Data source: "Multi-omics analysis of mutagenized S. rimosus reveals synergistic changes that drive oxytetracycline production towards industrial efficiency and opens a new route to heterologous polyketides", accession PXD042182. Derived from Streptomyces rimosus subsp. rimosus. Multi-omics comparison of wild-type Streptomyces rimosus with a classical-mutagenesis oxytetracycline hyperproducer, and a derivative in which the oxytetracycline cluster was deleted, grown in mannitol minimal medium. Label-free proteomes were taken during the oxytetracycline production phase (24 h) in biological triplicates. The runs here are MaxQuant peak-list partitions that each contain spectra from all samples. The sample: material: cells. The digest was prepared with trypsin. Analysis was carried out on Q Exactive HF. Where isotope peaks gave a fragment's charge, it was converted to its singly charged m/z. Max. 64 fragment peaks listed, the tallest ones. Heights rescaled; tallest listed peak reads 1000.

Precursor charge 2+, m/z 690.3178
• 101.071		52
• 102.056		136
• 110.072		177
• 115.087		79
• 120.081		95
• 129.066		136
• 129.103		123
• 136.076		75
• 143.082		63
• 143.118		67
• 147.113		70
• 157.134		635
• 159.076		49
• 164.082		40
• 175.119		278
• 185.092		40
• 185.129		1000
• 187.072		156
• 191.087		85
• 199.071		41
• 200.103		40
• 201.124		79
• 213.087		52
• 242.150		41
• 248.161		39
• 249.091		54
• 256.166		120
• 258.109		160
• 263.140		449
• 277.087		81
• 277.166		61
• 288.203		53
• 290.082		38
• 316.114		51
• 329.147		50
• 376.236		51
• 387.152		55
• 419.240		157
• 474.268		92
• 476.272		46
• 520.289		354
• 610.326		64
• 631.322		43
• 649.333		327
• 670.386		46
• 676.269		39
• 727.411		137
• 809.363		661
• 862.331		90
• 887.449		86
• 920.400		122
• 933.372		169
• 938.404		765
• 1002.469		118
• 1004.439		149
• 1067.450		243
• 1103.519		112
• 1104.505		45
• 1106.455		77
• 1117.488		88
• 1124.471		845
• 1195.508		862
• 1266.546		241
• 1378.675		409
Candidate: LAAGEEC[Carbamidomethyl]ETRPF
Confidence in the match: very high, 99%
Not ruled out: -
Formula: C58H90N16O21S | Mass error: +1.7 ppm | Share of listed intensity explained: 72% | Backbone bonds with an ion: 10 of 11 | From protein: Choline-binding protein (opuBC, A0ABY3Z0R3) | Position in protein: 209-220 | Taxon: Streptomyces rimosus | Residues the ladder does not order: P11-F12
What each peak is:
y2 263.140
y3 419.240
y4 520.289
y5 649.333
y6 809.363
y7 938.404
y8 1067.450
y9 1124.471
y10 1195.508
y11 1266.546
b2 185.129
b3 256.166
b10 1117.488
y5-H2O 631.322
y7-H2O 920.400
y9-H2O 1106.455
a2 157.134
int. AG-CO 101.071
int. AA-CO 115.087
int. AG 129.066
int. AA 143.082
int. GE-CO 159.076
int. GE 187.072
int. AAG 200.103
int. AGE 258.109
int. EC[Carbamidomethyl] 290.082
int. GEE 316.114
int. AAGE 329.147
int. AGEE 387.152
imm. E 102.056
imm. F 120.081